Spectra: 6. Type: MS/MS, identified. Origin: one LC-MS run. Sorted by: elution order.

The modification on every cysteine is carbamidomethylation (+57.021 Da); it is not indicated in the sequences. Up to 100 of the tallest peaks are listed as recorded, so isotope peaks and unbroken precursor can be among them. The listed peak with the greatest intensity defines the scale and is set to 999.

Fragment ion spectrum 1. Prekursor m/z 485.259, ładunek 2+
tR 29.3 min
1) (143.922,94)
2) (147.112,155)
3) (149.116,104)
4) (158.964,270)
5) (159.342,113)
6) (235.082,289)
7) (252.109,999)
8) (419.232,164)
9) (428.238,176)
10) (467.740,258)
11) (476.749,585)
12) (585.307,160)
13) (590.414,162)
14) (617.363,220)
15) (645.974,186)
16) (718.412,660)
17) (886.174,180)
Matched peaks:
| m/z | ion |
|---|---|
| 147.11 | y1 +K |
| 617.36 | y7 |
| 718.41 | y8 +T |
| 428.24 | y9++ +H |
| 252.11 | b2 +NH |
| 419.23 | y9-H2O++ |
| 235.08 | b2-NH3 |
| 476.75 | precursor-NH3++ |
Suggested sequence: NHTGITGAAK [0.90]
Modifications: none
Backbone bonds with an ion: 4 of 9
Protein match: Uncharacterized protein (B9G79_09305, A0A1Z3N8H9)
Residues: 51-60

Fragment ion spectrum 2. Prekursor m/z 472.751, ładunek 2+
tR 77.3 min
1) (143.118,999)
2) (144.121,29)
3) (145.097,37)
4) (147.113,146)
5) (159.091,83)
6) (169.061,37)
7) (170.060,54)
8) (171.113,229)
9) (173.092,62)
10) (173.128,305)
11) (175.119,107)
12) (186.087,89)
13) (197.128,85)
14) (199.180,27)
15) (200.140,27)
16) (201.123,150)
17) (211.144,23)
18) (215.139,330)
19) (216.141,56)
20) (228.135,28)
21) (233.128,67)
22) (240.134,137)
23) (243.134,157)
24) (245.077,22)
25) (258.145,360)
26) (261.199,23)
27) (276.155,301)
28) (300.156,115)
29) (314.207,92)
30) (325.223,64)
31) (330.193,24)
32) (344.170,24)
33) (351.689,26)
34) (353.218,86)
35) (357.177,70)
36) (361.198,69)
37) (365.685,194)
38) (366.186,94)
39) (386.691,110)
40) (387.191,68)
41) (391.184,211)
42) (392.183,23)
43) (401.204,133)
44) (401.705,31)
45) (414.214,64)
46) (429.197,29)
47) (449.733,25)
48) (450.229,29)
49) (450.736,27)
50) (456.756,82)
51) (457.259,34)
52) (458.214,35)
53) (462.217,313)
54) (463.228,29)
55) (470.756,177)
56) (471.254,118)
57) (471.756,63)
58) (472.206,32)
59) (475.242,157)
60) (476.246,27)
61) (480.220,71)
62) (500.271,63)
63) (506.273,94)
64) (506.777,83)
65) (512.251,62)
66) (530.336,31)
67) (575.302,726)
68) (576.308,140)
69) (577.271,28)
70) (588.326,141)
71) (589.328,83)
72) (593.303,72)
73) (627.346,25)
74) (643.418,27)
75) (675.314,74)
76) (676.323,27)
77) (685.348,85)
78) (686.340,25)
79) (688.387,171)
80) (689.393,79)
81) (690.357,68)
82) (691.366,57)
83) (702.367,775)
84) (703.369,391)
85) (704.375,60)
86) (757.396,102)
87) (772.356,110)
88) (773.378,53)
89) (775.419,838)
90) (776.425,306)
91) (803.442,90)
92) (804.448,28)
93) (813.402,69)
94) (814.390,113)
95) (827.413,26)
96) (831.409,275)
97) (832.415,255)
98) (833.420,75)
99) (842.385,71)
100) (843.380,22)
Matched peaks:
| m/z | ion |
|---|---|
| 175.12 | y1 +R |
| 361.20 | y2 +W |
| 475.24 | y3 +N |
| 588.33 | y4 +L |
| 702.37 | y5 +N |
| 351.69 | y5++ |
| 831.41 | y6 +E |
| 243.13 | b2 +LE |
| 357.18 | b3 +N |
| 344.17 | y2-NH3 |
| 458.21 | y3-NH3 |
| 813.40 | y6-H2O |
| 814.39 | y6-NH3 |
| 215.14 | a2 |
| 414.21 | int LNW |
| 159.09 | immonium W |
| 216.14 | a2 M+1 |
| 476.25 | y3 M+1 |
| 589.33 | y4 M+1 |
| 703.37 | y5 M+1 |
| 704.38 | y5 M+2 |
| 832.42 | y6 M+1 |
| 833.42 | y6 M+2 |
Suggested sequence: LENLNWR [0.99]
Modifications: none
Backbone bonds with an ion: 6 of 6
Protein match: Carbamoyl phosphate synthase large subunit (carB, A0A1Z3NB39)
Residues: 868-874

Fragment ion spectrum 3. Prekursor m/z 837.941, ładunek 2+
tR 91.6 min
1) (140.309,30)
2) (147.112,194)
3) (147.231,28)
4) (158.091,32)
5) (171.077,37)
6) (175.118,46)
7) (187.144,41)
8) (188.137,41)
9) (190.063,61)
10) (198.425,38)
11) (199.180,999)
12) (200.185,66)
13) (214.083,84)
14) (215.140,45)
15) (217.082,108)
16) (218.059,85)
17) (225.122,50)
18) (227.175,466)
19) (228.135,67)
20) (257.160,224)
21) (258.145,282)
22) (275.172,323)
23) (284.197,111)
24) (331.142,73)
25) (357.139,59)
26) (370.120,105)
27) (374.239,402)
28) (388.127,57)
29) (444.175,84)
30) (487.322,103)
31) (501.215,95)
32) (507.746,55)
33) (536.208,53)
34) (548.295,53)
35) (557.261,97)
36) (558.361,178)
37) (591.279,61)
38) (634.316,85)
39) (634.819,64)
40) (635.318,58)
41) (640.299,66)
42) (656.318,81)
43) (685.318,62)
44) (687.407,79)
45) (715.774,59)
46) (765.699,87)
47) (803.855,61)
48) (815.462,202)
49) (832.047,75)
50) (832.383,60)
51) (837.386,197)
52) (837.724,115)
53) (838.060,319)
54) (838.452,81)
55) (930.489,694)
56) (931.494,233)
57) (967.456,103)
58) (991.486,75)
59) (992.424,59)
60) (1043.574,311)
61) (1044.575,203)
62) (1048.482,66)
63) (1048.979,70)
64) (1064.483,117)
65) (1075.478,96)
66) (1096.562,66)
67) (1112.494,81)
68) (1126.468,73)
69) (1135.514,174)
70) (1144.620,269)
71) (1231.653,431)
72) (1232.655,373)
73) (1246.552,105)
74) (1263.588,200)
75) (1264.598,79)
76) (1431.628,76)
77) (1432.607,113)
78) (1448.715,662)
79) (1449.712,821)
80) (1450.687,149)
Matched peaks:
| m/z | ion |
|---|---|
| 147.11 | y1 +K |
| 275.17 | y2 +Q |
| 374.24 | y3 +V |
| 487.32 | y4 +L |
| 558.36 | y5 +A |
| 687.41 | y6 +E |
| 815.46 | y7 +Q |
| 930.49 | y8 +D |
| 1043.57 | y9 +I |
| 1144.62 | y10 +T |
| 1231.65 | y11 +S |
| 1448.72 | y13 +GC |
| 227.18 | b2 +II |
| 284.20 | b3 +G |
| 257.16 | y2-H2O |
| 258.15 | y2-NH3 |
| 199.18 | a2 |
| 187.14 | int TI-CO |
| 190.06 | int GC-CO |
| 215.14 | int TI |
| 218.06 | int GC |
| 228.14 | int VQ |
| 331.14 | int IGC |
| 444.18 | int DQEA |
| 200.19 | a2 M+1 |
| 931.49 | y8 M+1 |
| 1044.58 | y9 M+1 |
| 1232.66 | y11 M+1 |
| 1449.71 | y13 M+1 |
Suggested sequence: IIGCSTIDQEALVQK [0.99]
Modifications: only the fixed ones
Backbone bonds with an ion: 13 of 14
Protein match: Response regulator (chey, Q68VD5)
Residues: 78-92

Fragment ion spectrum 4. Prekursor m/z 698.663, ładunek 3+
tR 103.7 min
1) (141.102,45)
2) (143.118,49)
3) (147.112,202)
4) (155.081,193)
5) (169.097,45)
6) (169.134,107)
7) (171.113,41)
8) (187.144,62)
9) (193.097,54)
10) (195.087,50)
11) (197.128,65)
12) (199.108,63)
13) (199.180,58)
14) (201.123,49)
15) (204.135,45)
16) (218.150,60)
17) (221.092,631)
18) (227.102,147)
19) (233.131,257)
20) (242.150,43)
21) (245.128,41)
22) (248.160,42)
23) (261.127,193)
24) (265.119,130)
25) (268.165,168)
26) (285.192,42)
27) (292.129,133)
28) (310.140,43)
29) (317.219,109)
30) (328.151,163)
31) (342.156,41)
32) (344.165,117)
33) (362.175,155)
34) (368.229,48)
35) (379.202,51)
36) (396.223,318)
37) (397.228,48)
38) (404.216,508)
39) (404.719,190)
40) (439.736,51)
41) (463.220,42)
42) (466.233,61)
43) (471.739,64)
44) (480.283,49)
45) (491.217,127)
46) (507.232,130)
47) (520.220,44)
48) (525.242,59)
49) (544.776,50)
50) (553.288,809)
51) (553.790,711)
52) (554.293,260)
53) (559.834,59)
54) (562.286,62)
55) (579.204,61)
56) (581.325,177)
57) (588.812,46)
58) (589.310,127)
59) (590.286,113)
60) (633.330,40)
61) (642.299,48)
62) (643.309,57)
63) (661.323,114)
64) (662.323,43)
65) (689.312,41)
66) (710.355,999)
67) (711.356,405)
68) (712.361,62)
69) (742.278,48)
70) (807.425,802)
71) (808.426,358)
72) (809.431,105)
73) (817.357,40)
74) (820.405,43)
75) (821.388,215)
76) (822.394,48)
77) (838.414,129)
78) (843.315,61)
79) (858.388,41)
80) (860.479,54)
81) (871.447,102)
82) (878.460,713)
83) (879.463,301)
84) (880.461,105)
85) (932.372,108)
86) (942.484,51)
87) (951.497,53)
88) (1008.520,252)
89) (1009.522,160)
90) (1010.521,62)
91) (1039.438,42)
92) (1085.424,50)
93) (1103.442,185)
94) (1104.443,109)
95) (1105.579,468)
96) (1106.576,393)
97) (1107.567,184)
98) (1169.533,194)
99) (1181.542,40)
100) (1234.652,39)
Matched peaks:
| m/z | ion |
|---|---|
| 147.11 | y1 +K |
| 218.15 | y2 +A |
| 317.22 | y3 +V |
| 480.28 | y4 +Y |
| 581.33 | y5 +T |
| 807.43 | y7 +PE |
| 404.22 | y7++ |
| 878.46 | y8 +A |
| 439.74 | y8++ |
| 261.13 | b2 +M[+15.9949]I |
| 362.18 | b3 +T |
| 525.24 | b4 +Y |
| 932.37 | b7 +YED |
| 1103.44 | b9 +NG |
| 201.12 | y2-NH3 |
| 858.39 | y15-NH3++ |
| 197.13 | b2-CH4SO |
| 344.17 | b3-H2O |
| 507.23 | b4-H2O |
| 1039.44 | b9-CH4SO |
| 1085.42 | b9-H2O |
| 233.13 | a2 |
| 242.15 | int GIA |
| 310.14 | int PET-H2O |
| 328.15 | int PET |
| 491.22 | int PETY |
| 590.29 | int PETYV |
| 661.32 | int PETYVA |
| 404.72 | y7++ M+1 |
| 662.32 | int PETYVA M+1 |
| 808.43 | y7 M+1 |
| 809.43 | y7 M+2 |
| 879.46 | y8 M+1 |
| 880.46 | y8 M+2 |
| 1104.44 | b9 M+1 |
Suggested sequence: M[+15.9949]ITYYEDNGIAPETYVAK [0.99]
Modifications: oxidation on M1
Backbone bonds with an ion: 12 of 17
Protein match: LysM domain-containing protein (B9G79_17925, A0A1Z3NCX2)
Residues: 250-267
Probably co-isolated: YGAPGLQPFSMTK (2+), giving b2 221.09, y2 248.16, b3 292.13, y3 379.20, y4 466.23, y6 710.36, y7 838.41, y8 951.50, y9 1008.52, y10 1105.58

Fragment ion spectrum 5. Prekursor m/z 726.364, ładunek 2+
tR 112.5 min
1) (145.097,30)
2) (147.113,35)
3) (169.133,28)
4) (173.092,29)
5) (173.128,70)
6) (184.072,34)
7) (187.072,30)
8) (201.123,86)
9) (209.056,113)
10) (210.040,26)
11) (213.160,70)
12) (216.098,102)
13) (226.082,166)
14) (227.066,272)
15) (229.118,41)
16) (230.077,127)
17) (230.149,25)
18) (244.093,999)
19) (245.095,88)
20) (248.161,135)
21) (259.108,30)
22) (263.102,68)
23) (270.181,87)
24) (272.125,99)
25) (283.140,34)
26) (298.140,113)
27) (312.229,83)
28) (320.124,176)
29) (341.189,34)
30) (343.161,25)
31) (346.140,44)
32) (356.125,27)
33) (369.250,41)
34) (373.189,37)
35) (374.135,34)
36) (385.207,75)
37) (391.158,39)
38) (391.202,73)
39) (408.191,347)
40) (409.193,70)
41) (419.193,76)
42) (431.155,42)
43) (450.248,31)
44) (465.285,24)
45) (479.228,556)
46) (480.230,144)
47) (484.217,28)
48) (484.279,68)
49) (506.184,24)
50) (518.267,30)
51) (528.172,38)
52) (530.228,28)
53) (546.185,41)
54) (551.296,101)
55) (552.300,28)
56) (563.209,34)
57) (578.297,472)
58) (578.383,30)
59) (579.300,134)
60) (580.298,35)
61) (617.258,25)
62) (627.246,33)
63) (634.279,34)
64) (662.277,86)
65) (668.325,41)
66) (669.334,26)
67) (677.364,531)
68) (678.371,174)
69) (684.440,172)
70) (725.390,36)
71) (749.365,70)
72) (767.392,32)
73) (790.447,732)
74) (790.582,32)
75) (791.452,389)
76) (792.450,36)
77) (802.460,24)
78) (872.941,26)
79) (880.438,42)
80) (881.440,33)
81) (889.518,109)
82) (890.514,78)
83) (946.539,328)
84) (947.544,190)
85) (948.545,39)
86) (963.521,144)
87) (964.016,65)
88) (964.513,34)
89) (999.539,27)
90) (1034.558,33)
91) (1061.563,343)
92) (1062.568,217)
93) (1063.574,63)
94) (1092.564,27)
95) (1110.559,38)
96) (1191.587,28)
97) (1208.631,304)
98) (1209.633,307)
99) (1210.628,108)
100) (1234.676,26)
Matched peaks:
| m/z | ion |
|---|---|
| 147.11 | y1 +K |
| 248.16 | y2 +T |
| 408.19 | y3 +C |
| 479.23 | y4 +A |
| 578.30 | y5 +V |
| 677.36 | y6 +V |
| 790.45 | y7 +I |
| 889.52 | y8 +V |
| 946.54 | y9 +G |
| 1061.56 | y10 +D |
| 1208.63 | y11 +F |
| 244.09 | b2 +DQ |
| 391.16 | b3 +F |
| 506.18 | b4 +D |
| 563.21 | b5 +G |
| 662.28 | b6 +V |
| 230.15 | y2-H2O |
| 226.08 | b2-H2O |
| 227.07 | b2-NH3 |
| 374.14 | b3-NH3 |
| 546.19 | b5-NH3 |
| 216.10 | a2 |
| 634.28 | a6 |
| 213.16 | int VI |
| 263.10 | int FD |
| 270.18 | int GVI |
| 272.13 | int DGV |
| 312.23 | int VIV |
| 320.12 | int FDG |
| 369.25 | int GVIV |
| 385.21 | int DGVI |
| 419.19 | int FDGV |
| 245.10 | b2 M+1 |
| 409.19 | y3 M+1 |
| 480.23 | y4 M+1 |
| 579.30 | y5 M+1 |
| 580.30 | y5 M+2 |
| 678.37 | y6 M+1 |
| 791.45 | y7 M+1 |
| 792.45 | y7 M+2 |
| 890.51 | y8 M+1 |
| 947.54 | y9 M+1 |
| 948.55 | y9 M+2 |
| 1062.57 | y10 M+1 |
| 1063.57 | y10 M+2 |
| 1209.63 | y11 M+1 |
| 1210.63 | y11 M+2 |
Suggested sequence: DQFDGVIVVACTK [0.99]
Modifications: only the fixed ones
Backbone bonds with an ion: 11 of 12
Protein match: Dephospho-CoA kinase (coaE, Q6MIK8)
Residues: 124-136

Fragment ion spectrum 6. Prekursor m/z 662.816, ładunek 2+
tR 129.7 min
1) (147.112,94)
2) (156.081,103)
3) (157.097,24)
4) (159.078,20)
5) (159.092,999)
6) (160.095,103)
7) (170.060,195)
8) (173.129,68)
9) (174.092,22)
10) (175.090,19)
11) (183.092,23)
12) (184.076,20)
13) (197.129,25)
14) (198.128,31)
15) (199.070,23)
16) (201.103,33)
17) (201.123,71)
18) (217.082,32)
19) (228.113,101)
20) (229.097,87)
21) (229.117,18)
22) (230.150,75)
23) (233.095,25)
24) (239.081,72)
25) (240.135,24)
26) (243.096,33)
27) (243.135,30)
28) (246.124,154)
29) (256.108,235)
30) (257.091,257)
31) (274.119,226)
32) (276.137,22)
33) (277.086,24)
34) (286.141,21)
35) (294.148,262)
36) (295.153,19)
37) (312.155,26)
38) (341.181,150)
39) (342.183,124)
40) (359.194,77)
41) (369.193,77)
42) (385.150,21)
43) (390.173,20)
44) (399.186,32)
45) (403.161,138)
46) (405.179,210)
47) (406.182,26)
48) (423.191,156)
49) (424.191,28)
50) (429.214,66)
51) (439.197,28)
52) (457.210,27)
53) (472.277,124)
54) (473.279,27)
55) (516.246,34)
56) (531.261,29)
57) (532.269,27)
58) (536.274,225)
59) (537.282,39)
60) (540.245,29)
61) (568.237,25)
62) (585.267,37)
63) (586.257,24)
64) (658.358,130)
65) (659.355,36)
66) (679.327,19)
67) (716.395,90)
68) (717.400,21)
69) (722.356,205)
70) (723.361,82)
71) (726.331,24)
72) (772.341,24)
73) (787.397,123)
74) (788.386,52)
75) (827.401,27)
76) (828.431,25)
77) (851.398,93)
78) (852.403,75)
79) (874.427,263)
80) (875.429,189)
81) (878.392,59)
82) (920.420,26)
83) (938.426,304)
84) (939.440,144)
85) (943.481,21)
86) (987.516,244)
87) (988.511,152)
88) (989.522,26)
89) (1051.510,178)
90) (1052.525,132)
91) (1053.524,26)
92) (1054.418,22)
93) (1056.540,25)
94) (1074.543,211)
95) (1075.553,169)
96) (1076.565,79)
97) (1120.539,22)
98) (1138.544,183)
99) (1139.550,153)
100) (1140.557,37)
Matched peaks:
| m/z | ion |
|---|---|
| 147.11 | y1 +K |
| 294.15 | y2 +M[+15.9949] |
| 423.19 | y3 +E |
| 536.27 | y4 +L |
| 722.36 | y5 +W |
| 851.40 | y6 +E |
| 938.43 | y7 +S |
| 1051.51 | y8 +L |
| 1138.54 | y9 +S |
| 274.12 | b2 +WS |
| 230.15 | y2-CH4SO |
| 276.14 | y2-H2O |
| 359.19 | y3-CH4SO |
| 405.18 | y3-H2O |
| 472.28 | y4-CH4SO |
| 658.36 | y5-CH4SO |
| 787.40 | y6-CH4SO |
| 874.43 | y7-CH4SO |
| 920.42 | y7-H2O |
| 987.52 | y8-CH4SO |
| 1074.54 | y9-CH4SO |
| 1120.54 | y9-H2O |
| 256.11 | b2-H2O |
| 369.19 | b3-H2O |
| 585.27 | b5-H2O |
| 246.12 | a2 |
| 173.13 | int SL-CO |
| 199.07 | int SE-H2O |
| 201.12 | int SL |
| 217.08 | int SE |
| 243.14 | int LE |
| 277.09 | int EM[+15.9949] |
| 385.15 | int SEW-H2O |
| 403.16 | int SEW |
| 429.21 | int EWL |
| 516.25 | int LSEW |
| 159.09 | immonium W |
| 160.10 | immonium W M+1 |
| 295.15 | y2 M+1 |
| 406.18 | y3-H2O M+1 |
| 424.19 | y3 M+1 |
| 473.28 | y4-CH4SO M+1 |
| 537.28 | y4 M+1 |
| 723.36 | y5 M+1 |
| 852.40 | y6 M+1 |
| 875.43 | y7-CH4SO M+1 |
| 988.51 | y8-CH4SO M+1 |
| 989.52 | y8-CH4SO M+2 |
| 1075.55 | y9-CH4SO M+1 |
| 1076.57 | y9-CH4SO M+2 |
| 1139.55 | y9 M+1 |
| 1140.56 | y9 M+2 |
Suggested sequence: WSLSEWLEM[+15.9949]K [0.99]
Modifications: oxidation on M9
Backbone bonds with an ion: 9 of 9
Protein match: Uncharacterized protein (B9G79_13140, A0A1Z3NAE3)
Residues: 80-89

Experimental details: Proteins were proteolysed with trypsin. MS2 fragmentation method: HCD.